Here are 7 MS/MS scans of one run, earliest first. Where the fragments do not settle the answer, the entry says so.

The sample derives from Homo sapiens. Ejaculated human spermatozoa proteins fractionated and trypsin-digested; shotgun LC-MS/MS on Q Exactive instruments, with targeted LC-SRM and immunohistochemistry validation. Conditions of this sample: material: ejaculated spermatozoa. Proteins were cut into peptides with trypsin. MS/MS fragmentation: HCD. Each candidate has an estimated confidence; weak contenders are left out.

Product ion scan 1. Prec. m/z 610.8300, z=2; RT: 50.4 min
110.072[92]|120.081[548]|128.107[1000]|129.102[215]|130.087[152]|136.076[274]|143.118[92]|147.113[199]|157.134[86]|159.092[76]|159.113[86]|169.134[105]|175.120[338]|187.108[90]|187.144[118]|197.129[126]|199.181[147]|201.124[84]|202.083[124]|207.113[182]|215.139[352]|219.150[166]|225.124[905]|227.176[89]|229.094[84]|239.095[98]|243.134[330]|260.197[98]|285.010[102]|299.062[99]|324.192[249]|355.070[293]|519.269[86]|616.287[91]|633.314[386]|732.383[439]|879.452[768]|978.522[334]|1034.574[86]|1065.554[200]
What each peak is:
y1 +R	175.120
y4 +NMV	519.269
y5 +N	633.314
y6 +V	732.383
y7 +F	879.452
y8 +V	978.522
y9 +S	1065.554
b2 +(ac)-LS	243.134
y5-NH3	616.287
b2-H2O	225.124
b3-H2O	324.192
a1	128.107
a2	215.139
SV-CO internal	159.113
SV internal	187.108
NN internal	229.094
immonium F	120.081
Call: (ac)-LSVFVNNMVR (99%)

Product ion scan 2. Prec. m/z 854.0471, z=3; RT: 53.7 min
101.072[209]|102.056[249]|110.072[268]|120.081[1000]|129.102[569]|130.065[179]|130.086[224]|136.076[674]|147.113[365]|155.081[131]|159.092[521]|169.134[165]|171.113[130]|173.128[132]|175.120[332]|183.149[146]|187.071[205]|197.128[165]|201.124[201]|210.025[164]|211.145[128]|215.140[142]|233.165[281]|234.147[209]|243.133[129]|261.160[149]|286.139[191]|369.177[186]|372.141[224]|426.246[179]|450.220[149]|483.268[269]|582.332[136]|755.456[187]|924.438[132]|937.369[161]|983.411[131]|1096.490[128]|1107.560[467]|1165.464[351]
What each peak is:
y1 +K	147.113
y2 +S	234.147
y4 +SE	450.220
y8	937.369
y10 +PM	1165.464
b2 +FL	261.160
b8	924.438
y1-H2O	129.102
y1-NH3	130.086
a2	233.165
GL internal	171.113
LS-CO internal	173.128
GE internal	187.071
LS internal	201.124
VGE internal	286.139
immonium Q	101.072
immonium E	102.056
immonium F	120.081
immonium Y	136.076
immonium W	159.092
Call: FLSDYGLQWVGEPMDQEDSESK (90%)

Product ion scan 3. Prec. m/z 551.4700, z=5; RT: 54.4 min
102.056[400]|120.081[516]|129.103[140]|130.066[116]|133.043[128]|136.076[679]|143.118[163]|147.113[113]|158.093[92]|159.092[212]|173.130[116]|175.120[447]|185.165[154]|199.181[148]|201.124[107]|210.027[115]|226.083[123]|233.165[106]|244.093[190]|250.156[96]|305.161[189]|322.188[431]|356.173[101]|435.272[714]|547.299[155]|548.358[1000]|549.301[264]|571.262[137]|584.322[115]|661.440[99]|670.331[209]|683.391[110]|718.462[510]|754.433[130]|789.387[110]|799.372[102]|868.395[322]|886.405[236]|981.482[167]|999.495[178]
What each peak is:
y1 +R	175.120
y2 +F	322.188
y3 +L	435.272
y4 +I	548.358
y5 +I	661.440
y6 +G	718.462
b3 +FAH	356.173
b5 +TN	571.262
b6 +V	670.331
b7 +E	799.372
b8 +S	886.405
b9 +L	999.495
y1-NH3	158.093
y2-NH3	305.161
b8-H2O	868.395
b9-H2O	981.482
SL-CO internal	173.130
SL internal	201.124
NE-H2O internal	226.083
NE internal	244.093
immonium E	102.056
immonium F	120.081
immonium Y	136.076
Call: FAHTNVESLVNEYDDNGEGIILFR at M+1 (70%); FAHTNVESLVNEYDDN(deam)GEGIILFR (15%)

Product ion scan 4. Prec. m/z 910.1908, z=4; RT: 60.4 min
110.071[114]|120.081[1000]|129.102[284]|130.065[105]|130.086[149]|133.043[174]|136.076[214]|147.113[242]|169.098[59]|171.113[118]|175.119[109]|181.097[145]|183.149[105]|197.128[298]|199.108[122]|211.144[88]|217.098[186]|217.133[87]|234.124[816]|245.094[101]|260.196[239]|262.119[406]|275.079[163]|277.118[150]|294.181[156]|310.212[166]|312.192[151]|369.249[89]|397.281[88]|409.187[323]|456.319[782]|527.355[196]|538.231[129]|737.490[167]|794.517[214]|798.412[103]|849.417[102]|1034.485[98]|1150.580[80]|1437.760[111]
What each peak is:
y1 +K	147.113
y2 +I	260.196
y4 +PV	456.319
y5 +A	527.355
y7 +PL	737.490
y7 2+	369.249
y8 +G	794.517
y13	1437.760
b2 +NF	262.119
b3 +F	409.187
b4 +E	538.231
b7 +PTL	849.417
y1-H2O	129.102
y1-NH3	130.086
b2-NH3	245.094
a2	234.124
AP internal	169.098
PT-CO internal	171.113
PT-H2O internal	181.097
PL-CO internal	183.149
PV internal	197.128
PT internal	199.108
PL internal	211.144
C(cam)N internal	275.079
FE internal	277.118
PTL-H2O internal	294.181
PVI internal	310.212
PTL internal	312.192
immonium H	110.071
immonium F	120.081
immonium C(cam)	133.043
Call: NFFEPTLLC(cam)NVTQDM(ox)LC(cam)THEETFGPLAPVIK (90%)

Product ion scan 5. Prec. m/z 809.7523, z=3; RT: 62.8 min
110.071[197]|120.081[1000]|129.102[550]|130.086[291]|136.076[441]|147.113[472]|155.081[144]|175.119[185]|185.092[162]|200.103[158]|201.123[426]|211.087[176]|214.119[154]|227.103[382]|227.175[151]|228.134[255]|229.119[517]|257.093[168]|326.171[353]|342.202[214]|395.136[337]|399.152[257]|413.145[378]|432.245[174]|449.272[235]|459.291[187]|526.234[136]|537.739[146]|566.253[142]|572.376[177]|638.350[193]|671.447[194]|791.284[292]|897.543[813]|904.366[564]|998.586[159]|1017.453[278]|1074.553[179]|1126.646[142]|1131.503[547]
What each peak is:
y1 +K	147.113
y4 +QAL	459.291
y5 +L	572.376
y6 +V	671.447
y8 +PE	897.543
y8 2+	449.272
y9 +T	998.586
y11 +GA	1126.646
b4	399.152
b7 +NYN(deam)	791.284
b8 +L	904.366
b9 +L	1017.453
b11 +GG	1131.503
y1-H2O	129.102
y1-NH3	130.086
a2	185.092
PG internal	155.081
QA internal	200.103
N(deam)L-CO internal	201.123
GGV internal	214.119
PE internal	227.103
LL internal	227.175
LGG internal	228.134
N(deam)L internal	229.119
PEV internal	326.171
N(deam)LL internal	342.202
PEVLQA internal	638.350
immonium Y	136.076
Call: DPGENYN(deam)LLGGVAGATPEVLQALK (55%); DPGEN(deam)YNLLGGVAGATPEVLQALK (40%)

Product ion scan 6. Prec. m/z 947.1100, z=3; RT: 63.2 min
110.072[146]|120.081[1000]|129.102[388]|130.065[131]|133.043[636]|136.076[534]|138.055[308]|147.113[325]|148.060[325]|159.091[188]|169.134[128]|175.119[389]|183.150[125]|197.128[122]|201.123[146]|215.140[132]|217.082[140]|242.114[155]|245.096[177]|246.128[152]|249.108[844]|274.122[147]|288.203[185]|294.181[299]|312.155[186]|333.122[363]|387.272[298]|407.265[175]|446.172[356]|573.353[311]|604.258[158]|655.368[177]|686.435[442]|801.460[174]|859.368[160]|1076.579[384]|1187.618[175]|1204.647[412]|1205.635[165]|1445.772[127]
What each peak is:
y1 +R	175.119
y2 +L	288.203
y3 +V	387.272
y4 +W	573.353
y5 +L	686.435
y6 +D	801.460
y8 +QF	1076.579
y9 +Q	1204.647
y11 +QL	1445.772
b3 +TAC(cam)	333.122
b9	859.368
y9-NH3	1187.618
PGS internal	242.114
PM(ox) internal	245.096
C(cam)L-CO internal	246.128
C(cam)L internal	274.122
C(cam)LGD internal	446.172
immonium F	120.081
immonium C(cam)	133.043
immonium W	159.091
Call: TAC(cam)LGDPGSPM(ox)MC(cam)QLQQFDLWVLR (50%); TAC(cam)LGDPGSPMM(ox)C(cam)QLQQFDLWVLR (40%)

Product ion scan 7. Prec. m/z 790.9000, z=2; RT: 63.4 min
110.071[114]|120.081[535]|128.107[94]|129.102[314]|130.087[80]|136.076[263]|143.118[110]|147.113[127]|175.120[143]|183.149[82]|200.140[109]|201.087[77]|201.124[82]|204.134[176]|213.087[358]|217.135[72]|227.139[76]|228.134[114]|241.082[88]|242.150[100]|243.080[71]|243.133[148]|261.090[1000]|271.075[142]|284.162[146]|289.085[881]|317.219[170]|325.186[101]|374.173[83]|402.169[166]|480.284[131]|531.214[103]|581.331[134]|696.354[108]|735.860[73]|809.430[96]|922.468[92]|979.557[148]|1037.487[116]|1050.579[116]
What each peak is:
y1 +K	147.113
y2 +G	204.134
y3 +L	317.219
y4 +Y	480.284
y5 +T	581.331
y6 +D	696.354
y7 +L	809.430
y9 +GI	979.557
y10 +A	1050.579
b2 +(ac)-DM	289.085
b3 +L	402.169
b4 +E	531.214
y1-H2O	129.102
y1-NH3	130.087
b2-H2O	271.075
a2	261.090
a3	374.173
EA internal	201.087
AGI internal	242.150
LE internal	243.133
immonium Y	136.076
Call: (ac)-DMLEAGILDTYLGK (99%)